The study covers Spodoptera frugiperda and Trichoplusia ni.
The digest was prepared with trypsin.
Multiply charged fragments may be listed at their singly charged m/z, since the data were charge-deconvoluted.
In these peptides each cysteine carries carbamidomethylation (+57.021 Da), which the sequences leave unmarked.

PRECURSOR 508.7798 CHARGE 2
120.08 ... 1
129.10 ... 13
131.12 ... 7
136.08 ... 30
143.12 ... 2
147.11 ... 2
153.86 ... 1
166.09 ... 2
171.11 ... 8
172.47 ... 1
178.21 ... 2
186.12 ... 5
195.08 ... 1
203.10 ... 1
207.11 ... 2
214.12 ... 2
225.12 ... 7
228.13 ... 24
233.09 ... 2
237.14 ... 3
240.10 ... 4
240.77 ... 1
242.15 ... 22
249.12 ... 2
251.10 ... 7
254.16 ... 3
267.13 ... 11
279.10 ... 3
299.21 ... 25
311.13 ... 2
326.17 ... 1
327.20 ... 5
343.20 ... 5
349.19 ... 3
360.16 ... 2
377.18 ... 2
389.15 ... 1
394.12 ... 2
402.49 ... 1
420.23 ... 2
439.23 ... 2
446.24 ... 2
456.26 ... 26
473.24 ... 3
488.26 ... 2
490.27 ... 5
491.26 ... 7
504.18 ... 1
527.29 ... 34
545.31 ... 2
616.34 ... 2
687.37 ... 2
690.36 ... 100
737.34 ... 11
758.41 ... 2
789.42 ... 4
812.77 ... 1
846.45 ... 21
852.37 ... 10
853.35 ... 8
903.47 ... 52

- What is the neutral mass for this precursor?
  Neutral mass = 2 × (m/z − 1.00728) = 1015.545 Da.

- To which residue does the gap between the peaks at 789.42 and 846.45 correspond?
  Measured gap 57.03 versus residue mass 57.02: a match to glycine (G).

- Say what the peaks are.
  203.10  y2
456.26  y4
527.29  y5
690.36  y6
789.42  y7
846.45  y8
903.47  y9
171.11  b2
228.13  b3
327.20  b4
490.27  b5
439.23  y4-NH3
143.12  a2
299.21  a4
214.12  int. GGV
254.16  int. PR
377.18  int. GGVY
488.26  int. YAPR
136.08  immonium Y

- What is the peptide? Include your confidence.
  LGGVYAPRPS (confidence 99%)

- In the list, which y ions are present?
  y2, y4, y5, y6, y7, y8 and y9.

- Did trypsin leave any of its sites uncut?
  Missed sites: 0.

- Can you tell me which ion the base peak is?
  m/z 690.36: y6, the last 6 residues (YAPRPS), charge 1+.

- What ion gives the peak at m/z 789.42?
  m/z 789.42: y7, the last 7 residues (VYAPRPS), charge 1+.